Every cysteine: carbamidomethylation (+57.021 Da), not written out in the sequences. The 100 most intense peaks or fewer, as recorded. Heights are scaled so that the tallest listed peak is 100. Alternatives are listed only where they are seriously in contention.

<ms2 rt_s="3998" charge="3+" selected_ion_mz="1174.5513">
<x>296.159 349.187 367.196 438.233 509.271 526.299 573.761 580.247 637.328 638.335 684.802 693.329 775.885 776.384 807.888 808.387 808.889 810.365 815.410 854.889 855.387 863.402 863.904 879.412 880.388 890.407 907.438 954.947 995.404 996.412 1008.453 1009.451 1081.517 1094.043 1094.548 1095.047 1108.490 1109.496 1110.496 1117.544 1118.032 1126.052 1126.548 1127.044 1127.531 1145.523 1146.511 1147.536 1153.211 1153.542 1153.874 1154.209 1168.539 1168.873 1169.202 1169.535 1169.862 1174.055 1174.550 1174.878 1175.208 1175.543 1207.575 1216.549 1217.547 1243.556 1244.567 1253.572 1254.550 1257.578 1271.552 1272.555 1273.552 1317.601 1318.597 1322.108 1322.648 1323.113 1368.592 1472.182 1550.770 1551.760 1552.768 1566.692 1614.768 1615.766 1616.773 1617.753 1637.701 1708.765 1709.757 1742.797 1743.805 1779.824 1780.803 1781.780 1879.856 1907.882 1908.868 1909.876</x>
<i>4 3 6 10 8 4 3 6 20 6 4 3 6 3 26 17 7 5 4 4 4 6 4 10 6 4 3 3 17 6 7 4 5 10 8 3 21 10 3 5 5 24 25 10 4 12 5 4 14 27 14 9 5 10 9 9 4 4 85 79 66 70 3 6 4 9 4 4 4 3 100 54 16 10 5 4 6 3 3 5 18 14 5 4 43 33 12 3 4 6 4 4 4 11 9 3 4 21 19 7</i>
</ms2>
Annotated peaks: 580.247 is y5, 693.329 is y6, 879.412 is y7, 1008.453 is y8, 1145.523 is y9, 1216.549 is y10, 1317.601 is y11, 1614.768 is y14, 807.888 is y14++, 1742.797 is y15, 907.438 is y16++, 1126.052 is y21++, 1207.575 is y22++, 880.388 is b7, 995.404 is b8, 1108.490 is b9, 1271.552 is b10, 1368.592 is b11, 684.802 is b11++, 1566.692 is b13, 1708.765 is b15, 854.889 is b15++, 1779.824 is b16, 890.407 is b16++, 1907.882 is b17, 1257.578 is b23++, 1322.108 is b24++, 815.410 is y7-CH4SO, 1081.517 is y9-CH4SO, 1550.770 is y14-CH4SO, 775.885 is y14-CH4SO++, 863.402 is y15-NH3++, 1117.544 is y21-NH3++, 1254.550 is b10-NH3, 810.365 is b14-H2O++, 1094.043 is b20-H2O++, 1243.556 is a10, 1153.211 is p-CH4SO+++, 1168.539 is p-H2O+++, 1174.550 is p+++, 296.159 is int(PPT), 367.196 is int(PPTA), 438.233 is int(PPTAA), 509.271 is int(PPTAAA), 776.384 is y14-CH4SO++ isotope, 808.387 is y14++ isotope, 808.889 is y14++ 2nd isotope, 855.387 is b15++ isotope, 863.904 is y15-NH3++ isotope, 996.412 is b8 isotope, 1009.451 is y8 isotope, 1094.548 is b20-H2O++ isotope, 1095.047 is b20-H2O++ 2nd isotope, 1109.496 is b9 isotope, 1110.496 is b9 2nd isotope, 1126.548 is y21++ isotope, 1127.044 is y21++ 2nd isotope, 1153.542 is p-CH4SO+++ isotope, 1153.874 is p-CH4SO+++ 2nd isotope, 1154.209 is p-CH4SO+++ 3rd isotope, 1168.873 is p-H2O+++ isotope, 1169.202 is p-H2O+++ 2nd isotope, 1169.535 is p-H2O+++ 3rd isotope, 1174.878 is p+++ isotope, 1175.208 is p+++ 2nd isotope, 1175.543 is p+++ 3rd isotope, 1217.547 is y10 isotope, 1244.567 is a10 isotope, 1272.555 is b10 isotope, 1273.552 is b10 2nd isotope, 1318.597 is y11 isotope, 1615.766 is y14 isotope, 1616.773 is y14 2nd isotope, 1709.757 is b15 isotope, 1743.805 is y15 isotope
Proposed peptide: RSESYQEDIYPPTAAAQPSLTAHEWLSGM[+15.9949]NR [very strong]
PTMs: oxidation on M29
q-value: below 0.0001
From protein: Coronin-2A (Coro2a, Q8C0P5)
Location: 360-390
Neutral mass: 3520.632 Da

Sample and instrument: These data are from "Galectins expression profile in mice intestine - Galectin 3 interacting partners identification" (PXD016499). Derived from Mus musculus. The sample: strain: C57BL/6; material: jejunum enterocytes. The proteins were cleaved with trypsin. Ion dissociation was performed by HCD.